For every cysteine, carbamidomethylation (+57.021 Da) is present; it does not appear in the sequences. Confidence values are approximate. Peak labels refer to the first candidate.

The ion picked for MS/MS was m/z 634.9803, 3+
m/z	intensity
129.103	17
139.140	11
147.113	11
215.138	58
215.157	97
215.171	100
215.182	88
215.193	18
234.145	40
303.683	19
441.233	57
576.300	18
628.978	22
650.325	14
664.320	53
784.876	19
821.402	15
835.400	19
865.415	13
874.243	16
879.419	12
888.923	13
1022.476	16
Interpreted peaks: y1 +K (147.113); y2 +S (234.145); y6 (576.300); y12 (1022.476); b7^2 (441.233); b13^2 (664.320); b16^2 +PSG (784.876); b17^2 +T (835.400); y1-H2O (129.103); prec-H2O^3 (628.978)
Ranking:
- RVQRPEDASGGSSPSGTSK - probable
Mods: none; Mass error: -0.0 ppm; Share of listed intensity explained: 36%; Cleavages seen: 5 of 18; Protein: Ena/VASP-like protein (EVL, Q9UI08); Protein positions: 234-252; Observed mass: 1901.919 Da

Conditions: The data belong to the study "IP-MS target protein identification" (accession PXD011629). Proteins were digested with trypsin. Note that fragmentation was by HCD.